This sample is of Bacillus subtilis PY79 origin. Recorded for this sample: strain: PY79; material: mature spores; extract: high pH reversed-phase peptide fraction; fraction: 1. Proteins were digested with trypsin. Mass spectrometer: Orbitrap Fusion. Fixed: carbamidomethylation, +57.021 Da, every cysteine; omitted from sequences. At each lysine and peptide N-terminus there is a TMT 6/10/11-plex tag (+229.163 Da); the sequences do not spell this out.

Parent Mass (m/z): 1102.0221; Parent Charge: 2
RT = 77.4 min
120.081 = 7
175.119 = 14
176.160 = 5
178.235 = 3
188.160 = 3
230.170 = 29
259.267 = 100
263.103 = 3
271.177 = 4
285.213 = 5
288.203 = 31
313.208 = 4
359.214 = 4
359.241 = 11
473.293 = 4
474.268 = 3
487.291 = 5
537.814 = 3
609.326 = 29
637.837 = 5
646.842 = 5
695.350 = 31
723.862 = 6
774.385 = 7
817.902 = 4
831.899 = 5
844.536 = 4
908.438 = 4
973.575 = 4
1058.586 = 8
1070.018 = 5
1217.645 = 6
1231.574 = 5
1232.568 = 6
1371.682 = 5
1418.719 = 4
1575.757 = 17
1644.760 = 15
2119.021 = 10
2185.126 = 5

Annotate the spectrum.
120.081 (Imm-F) | 230.170 (tag ion) | 263.103 (y2-18) | 359.214 (b1) | 637.837 (b7^2) | 695.350 (b8^2) | 723.862 (b9^2) | 831.899 (b11^2) | 844.536 (b3) | 973.575 (b4) | 1217.645 (b6) | 1371.682 (b8-18) | 1575.757 (b10)

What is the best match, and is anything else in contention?
EKQEEDGN[+0.9840]GESLFDF [near certain]

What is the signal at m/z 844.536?
Peak m/z 844.536 -> b3: the first 3 residues (EKQ), charge 1+.

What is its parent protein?
Uncharacterized protein YwdI (ywdI, P39617), residues 91 to 105.

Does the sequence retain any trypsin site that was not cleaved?
Cleavage did not occur after K2; the total is 1.